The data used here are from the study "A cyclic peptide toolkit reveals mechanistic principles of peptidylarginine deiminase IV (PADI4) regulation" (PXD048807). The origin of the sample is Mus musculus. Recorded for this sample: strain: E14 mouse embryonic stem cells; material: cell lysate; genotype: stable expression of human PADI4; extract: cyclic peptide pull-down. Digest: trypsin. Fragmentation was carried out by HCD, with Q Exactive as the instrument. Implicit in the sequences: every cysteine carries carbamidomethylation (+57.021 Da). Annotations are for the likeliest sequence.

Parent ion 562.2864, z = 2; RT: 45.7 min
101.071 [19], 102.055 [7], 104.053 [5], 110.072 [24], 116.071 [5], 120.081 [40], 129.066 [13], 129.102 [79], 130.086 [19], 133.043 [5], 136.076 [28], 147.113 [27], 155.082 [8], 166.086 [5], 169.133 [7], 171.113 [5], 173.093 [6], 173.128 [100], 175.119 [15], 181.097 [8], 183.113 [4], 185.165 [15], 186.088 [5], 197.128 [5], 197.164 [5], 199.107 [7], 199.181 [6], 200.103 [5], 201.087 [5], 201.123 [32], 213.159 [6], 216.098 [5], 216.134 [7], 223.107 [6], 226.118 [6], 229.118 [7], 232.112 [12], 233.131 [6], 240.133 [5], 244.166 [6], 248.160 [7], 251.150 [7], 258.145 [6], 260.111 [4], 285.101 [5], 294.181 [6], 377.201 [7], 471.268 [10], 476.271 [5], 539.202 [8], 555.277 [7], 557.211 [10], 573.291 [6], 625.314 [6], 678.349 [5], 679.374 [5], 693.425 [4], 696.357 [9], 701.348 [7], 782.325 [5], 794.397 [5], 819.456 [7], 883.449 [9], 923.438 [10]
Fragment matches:
ion	m/z
Imm-Q	101.07
Imm-E	102.06
Imm-F	120.08
y1	166.09
a2	173.13
b2-H2O	183.11
b2	201.12
y2	223.11
y6	679.37
y7	794.40
b8-H2O	883.45
y8	923.44
Top hit: TVEDSKLQGF 98%
Modifications: none | Calculated mass: 1122.5557 Da | Cleavages seen: 5 of 9 | Species: Mus musculus | Precursor neutral mass: 1122.558 Da | Stretches of unproven order: T1-V2, S5-Q8